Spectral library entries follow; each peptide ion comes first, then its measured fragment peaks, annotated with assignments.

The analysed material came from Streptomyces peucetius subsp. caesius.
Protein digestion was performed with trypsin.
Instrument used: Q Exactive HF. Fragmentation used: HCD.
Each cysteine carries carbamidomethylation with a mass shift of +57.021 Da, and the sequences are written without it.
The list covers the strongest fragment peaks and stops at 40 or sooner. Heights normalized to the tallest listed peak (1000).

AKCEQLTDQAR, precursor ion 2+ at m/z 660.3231
[118.1307] 47; [129.1024] 1000; [164.5761] 53; [165.0294] 49; [175.1189] 152 = y1
[200.1398] 210 = b2; [224.1458] 230; [254.4258] 52; [290.0836] 51; [292.3886] 50
[301.5078] 124; [303.2152] 66; [317.1303] 63; [360.1694] 95 = b3; [374.2141] 269 = y3
[418.1387] 104 = internal CEQ; [489.2419] 141 = y4; [540.1440] 56; [590.2894] 268 = y5; [624.8087] 98 = y10++
[703.3777] 274 = y6; [704.3666] 96; [814.4056] 70 = y7-NH3; [831.4260] 223 = y7; [957.4749] 66
[960.4688] 245 = y8; [1000.6422] 64; [1120.5057] 542 = y9; [1121.4948] 211
Match confidence: almost certain

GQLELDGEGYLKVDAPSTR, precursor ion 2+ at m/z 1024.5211
[169.0609] 127 = b2-NH3; [175.1193] 135 = y1; [186.0877] 469 = b2; [215.1398] 46 = internal LE-CO; [225.1690] 46
[243.1341] 159 = internal LE; [254.1507] 52; [299.1719] 221 = b3; [400.2202] 48 = a4; [411.1866] 62 = b4-NH3
[428.2145] 137 = b4; [460.2530] 287 = y4; [471.2456] 51 = internal LELD; [531.2893] 1000 = y5; [646.3171] 236 = y6
[696.8622] 98 = y13++; [745.3845] 219 = y7; [754.3687] 45 = y14++; [763.3853] 84; [810.9183] 77 = y15++
[873.4806] 219 = y8; [875.4367] 49 = y16++; [931.9752] 50 = y17++; [986.5635] 147 = y9; [996.4982] 72
[1015.5064] 44 = precursor-H2O++; [1020.1997] 57; [1026.5253] 267; [1149.6274] 79 = y10; [1150.6133] 42
[1206.6501] 337 = y11; [1283.7184] 41; [1284.7262] 95; [1335.6786] 50; [1392.7159] 310 = y13
[1402.7170] 48 = b13; [1507.7455] 262 = y14; [1517.7351] 128; [1620.8260] 125 = y15; [1749.8529] 61 = y16
Match confidence: almost certain